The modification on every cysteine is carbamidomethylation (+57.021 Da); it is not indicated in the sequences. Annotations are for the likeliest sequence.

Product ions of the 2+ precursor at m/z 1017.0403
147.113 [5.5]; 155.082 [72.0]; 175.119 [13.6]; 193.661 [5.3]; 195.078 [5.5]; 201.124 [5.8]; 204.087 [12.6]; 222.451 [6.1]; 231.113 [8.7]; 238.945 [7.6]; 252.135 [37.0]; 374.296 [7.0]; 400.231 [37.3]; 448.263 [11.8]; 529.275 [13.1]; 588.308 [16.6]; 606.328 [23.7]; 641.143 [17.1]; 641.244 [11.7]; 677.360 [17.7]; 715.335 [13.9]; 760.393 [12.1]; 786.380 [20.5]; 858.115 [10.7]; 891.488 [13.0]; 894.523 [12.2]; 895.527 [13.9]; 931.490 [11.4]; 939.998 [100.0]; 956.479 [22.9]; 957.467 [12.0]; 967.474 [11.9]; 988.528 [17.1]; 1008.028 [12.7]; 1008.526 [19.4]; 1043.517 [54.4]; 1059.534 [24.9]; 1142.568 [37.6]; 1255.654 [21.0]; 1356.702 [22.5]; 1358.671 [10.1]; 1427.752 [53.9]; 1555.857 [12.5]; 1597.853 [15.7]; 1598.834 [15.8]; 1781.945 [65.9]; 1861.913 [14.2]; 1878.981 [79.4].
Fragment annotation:
y1 175.12
y3 400.23
y4 529.28
y6 715.34
y7 786.38
y9 956.48
y10 1043.52
y11 1142.57
y12 1255.65
y13 1356.70
y14 1427.75
y16 1597.85
y18 1781.95
y19 1878.98
y19 2+ 940.00
y20 2+ 988.53
b2 155.08
b3 252.14
b7 606.33
b8 677.36
b10 891.49
y19-NH3 2+ 931.49
b7-H2O 588.31
b9-H2O 760.39
parent-H2O 2+ 1008.03
parent-NH3 2+ 1008.53
Best hit: GPPPSGIATLVSGIAGEEPQR, 99%
Formula: C88H145N25O30; Precursor mass error: +3.5 ppm; Explained intensity: 77%; Protein match: Dynactin subunit 1 (Dctn1, O08788); Position in protein: 1050-1070; Protein's organism: Mus musculus; Neutral mass: 2032.066 Da; Order not shown by the fragments: P4-S5, G6-I7, G13-I14, G16-E17, P19-Q20

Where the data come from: In terms of species, the sample is from Mus musculus. Peptides were generated by digestion with trypsin. Instrument: Q Exactive; fragmentation: HCD.